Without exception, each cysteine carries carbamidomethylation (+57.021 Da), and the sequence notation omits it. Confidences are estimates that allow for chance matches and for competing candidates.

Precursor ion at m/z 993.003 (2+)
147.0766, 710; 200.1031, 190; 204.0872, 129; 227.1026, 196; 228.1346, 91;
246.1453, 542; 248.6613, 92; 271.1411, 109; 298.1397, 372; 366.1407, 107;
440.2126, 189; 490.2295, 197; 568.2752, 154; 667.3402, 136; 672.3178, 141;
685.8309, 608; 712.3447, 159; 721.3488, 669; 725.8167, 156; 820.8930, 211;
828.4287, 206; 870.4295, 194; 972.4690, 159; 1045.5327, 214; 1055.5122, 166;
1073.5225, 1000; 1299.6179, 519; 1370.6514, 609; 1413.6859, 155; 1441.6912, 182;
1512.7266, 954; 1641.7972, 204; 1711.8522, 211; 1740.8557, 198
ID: VSNEELRGSTPEAAAQVVQ
Assignment confidence: secure, 99%
Modified residues: none | Formula: C82H137N25O32 | Calculated monoisotopic mass: 1983.9861 Da | Backbone bonds with an ion: 11 of 18 | Source protein: Elongation factor 1-gamma (Eef1g, Q9D8N0) | Species: Mus musculus | Neutral mass: 1983.991 Da | Order not fixed by the main ion series: V1-L6, G8-S9, P11-E12
What each peak is: 147.08: y1 | 246.15: y2 | 672.32: b6 | 828.43: b7 | 972.47: b9 | 1073.52: b10 | 1299.62: b12 | 1370.65: b13 | 685.83: b13(2+) | 1441.69: b14 | 721.35: b14(2+) | 1512.73: b15 | 820.89: b16(2+) | 870.43: b17(2+) | 228.13: y2-H2O | 1055.51: b10-H2O | 712.34: b14-H2O(2+) | 1045.53: a10 | 200.10: AQ internal | 227.10: PE internal | 271.14: AAQ internal | 298.14: PEA internal | 440.21: PEAAA internal | 568.28: PEAAAQ internal

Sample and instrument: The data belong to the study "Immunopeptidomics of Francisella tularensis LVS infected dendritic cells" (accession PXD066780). The spectra come from peptides that were not subjected to protease digestion. The peptides were measured on Q Exactive.